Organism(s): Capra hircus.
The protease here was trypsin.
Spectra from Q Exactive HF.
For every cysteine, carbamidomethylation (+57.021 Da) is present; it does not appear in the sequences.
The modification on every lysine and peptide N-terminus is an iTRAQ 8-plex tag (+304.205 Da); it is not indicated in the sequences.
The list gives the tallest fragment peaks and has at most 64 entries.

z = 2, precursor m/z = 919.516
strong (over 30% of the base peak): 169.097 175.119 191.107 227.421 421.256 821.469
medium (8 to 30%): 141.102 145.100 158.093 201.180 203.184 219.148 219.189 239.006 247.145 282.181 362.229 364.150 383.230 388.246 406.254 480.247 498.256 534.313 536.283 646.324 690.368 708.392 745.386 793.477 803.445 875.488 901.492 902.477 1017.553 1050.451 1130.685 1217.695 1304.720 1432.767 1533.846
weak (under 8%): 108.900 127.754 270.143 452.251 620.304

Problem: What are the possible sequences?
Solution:
* TQSSLVPALTDFVR - 99%

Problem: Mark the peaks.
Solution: y1 = 175.119, y3 = 421.256, y4 = 536.283, y9 = 1017.553, y11 = 1217.695, y12 = 1304.720, y13 = 1432.767, b1 = 406.254, b2 = 534.313, b4 = 708.392, b5 = 821.469, y1-NH3 = 158.093, y5-NH3 = 620.304, y8-NH3 = 901.492, b4-H2O = 690.368, b5-H2O = 803.445, a5 = 793.477, internal PA-CO = 141.102, internal PA = 169.097, internal FV-CO = 219.148, internal FV = 247.145, internal PAL = 282.181, internal TDF = 364.150, internal PALT = 383.230, internal PALTD = 498.256

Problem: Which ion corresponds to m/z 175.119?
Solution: m/z: 175.119 | Ion: y1 | Description: the last residue (R), charge 1+

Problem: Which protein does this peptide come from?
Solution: Protein CutA (CUTA, A0A452EAZ6), residues 123 to 136.

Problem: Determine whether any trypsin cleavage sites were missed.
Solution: It has none.

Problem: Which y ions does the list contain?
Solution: y1, y3, y4, y9, y11, y12 and y13.